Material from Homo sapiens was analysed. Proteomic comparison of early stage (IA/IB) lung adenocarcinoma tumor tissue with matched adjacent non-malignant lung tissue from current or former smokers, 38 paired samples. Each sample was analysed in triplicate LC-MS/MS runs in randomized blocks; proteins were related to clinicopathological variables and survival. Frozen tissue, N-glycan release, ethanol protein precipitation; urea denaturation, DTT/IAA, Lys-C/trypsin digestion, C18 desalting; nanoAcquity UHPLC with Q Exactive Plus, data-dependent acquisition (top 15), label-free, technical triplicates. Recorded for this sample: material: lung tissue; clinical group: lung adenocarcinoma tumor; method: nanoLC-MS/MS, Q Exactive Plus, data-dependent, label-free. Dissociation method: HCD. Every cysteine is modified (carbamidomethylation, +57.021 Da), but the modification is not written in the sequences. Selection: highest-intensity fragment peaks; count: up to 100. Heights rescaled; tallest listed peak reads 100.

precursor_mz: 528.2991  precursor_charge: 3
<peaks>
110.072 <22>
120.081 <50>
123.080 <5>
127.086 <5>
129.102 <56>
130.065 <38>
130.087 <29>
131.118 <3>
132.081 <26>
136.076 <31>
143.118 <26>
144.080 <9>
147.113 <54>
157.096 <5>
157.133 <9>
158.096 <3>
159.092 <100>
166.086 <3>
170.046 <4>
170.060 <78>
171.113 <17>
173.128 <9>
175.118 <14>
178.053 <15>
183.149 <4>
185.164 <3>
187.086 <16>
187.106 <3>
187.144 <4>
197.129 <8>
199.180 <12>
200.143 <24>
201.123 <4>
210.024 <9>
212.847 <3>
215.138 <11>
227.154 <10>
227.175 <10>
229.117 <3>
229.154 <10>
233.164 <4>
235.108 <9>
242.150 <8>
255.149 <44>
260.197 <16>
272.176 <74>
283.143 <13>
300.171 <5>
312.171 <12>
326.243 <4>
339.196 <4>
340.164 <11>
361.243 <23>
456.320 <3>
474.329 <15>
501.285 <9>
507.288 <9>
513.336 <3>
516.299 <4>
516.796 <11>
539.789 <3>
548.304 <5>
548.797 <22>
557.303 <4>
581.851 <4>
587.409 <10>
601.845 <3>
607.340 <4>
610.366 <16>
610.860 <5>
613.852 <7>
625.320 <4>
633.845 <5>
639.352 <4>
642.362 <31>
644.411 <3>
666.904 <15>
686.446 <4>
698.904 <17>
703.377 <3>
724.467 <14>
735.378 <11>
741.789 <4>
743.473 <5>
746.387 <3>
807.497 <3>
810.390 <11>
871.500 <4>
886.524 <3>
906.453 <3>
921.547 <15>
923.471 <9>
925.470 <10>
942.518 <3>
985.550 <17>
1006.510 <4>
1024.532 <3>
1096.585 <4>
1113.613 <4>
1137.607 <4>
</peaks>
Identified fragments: {"y1": 147.11, "y2": 260.20, "y3": 361.24, "y4": 474.33, "y5": 587.41, "y6": 724.47, "y7": 871.50, "y8": 985.55, "y9": 1113.61, "y9²⁺": 557.30, "y10²⁺": 613.85, "y11²⁺": 642.36, "y12²⁺": 698.90, "b2": 300.17, "y1-H2O": 129.10, "y1-NH3": 130.09, "y4-H2O": 456.32, "y4-NH3²⁺": 229.15, "y8-CH4SO": 921.55, "y9-NH3": 1096.59, "y9-H2O²⁺": 548.30, "y9-NH3²⁺": 548.80, "y10-CH4SO²⁺": 581.85, "y11-NH3²⁺": 633.85, "y12-CH4SO²⁺": 666.90, "a2": 272.18, "imm(H)": 110.07, "imm(W)": 159.09}
Possible peptides:
  WLGLQNM(ox)HLLTLK: almost certain
PTMs: oxidation on M7 | Elemental formula: C73H119N19O18S | Monoisotopic mass: 1581.8701 Da | Precursor error: +3.4 ppm | Intensity explained: 44% | Protein: Microfibril-associated glycoprotein 4 (MFAP4, P55083) | Protein's organism: Homo sapiens | Measured neutral mass: 1581.875 Da | Order not shown by the fragments: none